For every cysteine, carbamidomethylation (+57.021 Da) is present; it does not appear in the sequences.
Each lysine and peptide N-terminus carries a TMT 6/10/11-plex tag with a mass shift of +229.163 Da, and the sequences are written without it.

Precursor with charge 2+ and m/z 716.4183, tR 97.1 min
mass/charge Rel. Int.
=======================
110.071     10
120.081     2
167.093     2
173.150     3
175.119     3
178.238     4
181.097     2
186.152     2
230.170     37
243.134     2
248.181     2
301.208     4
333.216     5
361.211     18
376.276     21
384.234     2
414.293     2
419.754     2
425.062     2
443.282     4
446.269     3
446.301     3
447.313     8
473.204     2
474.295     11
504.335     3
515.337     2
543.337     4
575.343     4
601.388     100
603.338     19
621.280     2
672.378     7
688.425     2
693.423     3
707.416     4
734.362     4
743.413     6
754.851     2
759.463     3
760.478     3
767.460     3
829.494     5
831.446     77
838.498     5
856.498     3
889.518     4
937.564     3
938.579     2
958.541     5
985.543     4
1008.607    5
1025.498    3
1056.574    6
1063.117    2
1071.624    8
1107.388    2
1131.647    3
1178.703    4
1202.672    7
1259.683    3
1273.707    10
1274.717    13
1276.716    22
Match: MLELDPQK, probability 0.99
PTMs: only the fixed ones
Precursor mass error: +0.8 ppm
Intensity explained: 62%
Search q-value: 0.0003
Protein: Acetyl-CoA acetyltransferase, mitochondrial (ACAT1, A0ABI7XE45)
Stretches of unproven order: L4-D5
Marked peaks:
230.170 tag ion
243.134 int LE
333.216 a(1)
361.211 b(1)
376.276 y(1)
446.301 a(2)
474.295 b(2)
504.335 y(2)
575.343 a(3)
601.388 y(3)
603.338 b(3)
707.416 parent-18^2+
829.494 y(5)
831.446 b(5)
958.541 y(6)
1071.624 y(7)

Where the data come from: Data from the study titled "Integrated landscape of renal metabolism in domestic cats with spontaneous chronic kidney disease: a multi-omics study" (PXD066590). Sample source (organism): Felis catus. Experimental condition: material: kidney medulla. The protease used was trypsin. Note that the instrument was Orbitrap Fusion Lumos.